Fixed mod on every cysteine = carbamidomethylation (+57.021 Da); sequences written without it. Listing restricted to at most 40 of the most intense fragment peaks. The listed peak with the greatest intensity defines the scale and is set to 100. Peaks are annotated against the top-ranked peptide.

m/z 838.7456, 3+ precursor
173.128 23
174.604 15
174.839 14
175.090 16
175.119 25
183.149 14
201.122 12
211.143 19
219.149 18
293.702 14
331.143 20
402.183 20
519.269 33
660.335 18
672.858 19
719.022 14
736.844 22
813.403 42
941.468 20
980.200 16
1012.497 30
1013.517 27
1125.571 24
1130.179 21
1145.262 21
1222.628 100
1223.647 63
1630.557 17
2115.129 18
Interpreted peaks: 173.128 internal LS-CO; 175.090 a2; 175.119 y1; 183.149 internal PL-CO; 201.122 internal LS; 211.143 internal PL; 331.143 b3; 402.183 b4; 519.269 y4; 813.403 y6; 941.468 y7; 1012.497 y8; 1125.571 y9; 1222.628 y10
Sequences that fit:
#1 AMQAFGAAGLSADTPLAQFFSWAR (high)
Elemental formula: C115H168N30O32S | Precursor error: -0.5 ppm | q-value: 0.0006 | Protein match: Acyl-CoA dehydrogenase family member 10 (NEMVEDRAFT_v1g102677, A7S305) | Taxon: Nematostella vectensis | Neutral mass: 2513.215 Da

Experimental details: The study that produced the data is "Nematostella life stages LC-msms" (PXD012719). Source species: Nematostella vectensis. Peptides were generated by digestion with trypsin. For these measurements the instrument was Q Exactive. Fragment peaks have been charge-reduced to 1+ wherever their charge could be determined.